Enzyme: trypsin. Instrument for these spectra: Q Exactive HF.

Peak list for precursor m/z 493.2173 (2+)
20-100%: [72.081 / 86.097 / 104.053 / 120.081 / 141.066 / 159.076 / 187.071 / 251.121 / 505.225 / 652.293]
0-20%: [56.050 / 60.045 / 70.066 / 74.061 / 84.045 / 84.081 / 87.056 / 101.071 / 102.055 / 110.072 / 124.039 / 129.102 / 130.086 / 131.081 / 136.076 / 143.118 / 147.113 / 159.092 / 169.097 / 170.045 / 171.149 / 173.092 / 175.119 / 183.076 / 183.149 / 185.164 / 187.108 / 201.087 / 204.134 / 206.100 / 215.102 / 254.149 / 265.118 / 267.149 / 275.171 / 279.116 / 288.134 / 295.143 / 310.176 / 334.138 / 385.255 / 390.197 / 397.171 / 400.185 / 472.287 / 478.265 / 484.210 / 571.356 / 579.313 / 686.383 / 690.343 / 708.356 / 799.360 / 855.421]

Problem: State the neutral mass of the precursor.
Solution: 984.420 Da, obtained as 2 × (m/z − 1.00728).

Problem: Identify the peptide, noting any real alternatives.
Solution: GEFFDDAGK (confident, 99%)

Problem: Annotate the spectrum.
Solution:
120.081 Imm-F
159.076 a2
187.071 b2
652.293 y6
505.225 y5
799.360 y7
129.102 y1-H2O
400.185 y7++
275.171 y3
267.149 FF-CO internal
84.081 Imm-K-NH3
147.113 y1
204.134 y2
390.197 y4
102.055 Imm-E
334.138 b3
84.045 Imm-E-H2O
295.143 FF internal
130.086 y1-NH3
187.108 y2-NH3
484.210 parent-H2O++

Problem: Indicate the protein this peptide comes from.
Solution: DUF6987 domain-containing protein (CNAG_00848, J9VK61), residues 420 to 428.

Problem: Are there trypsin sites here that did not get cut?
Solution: It has none.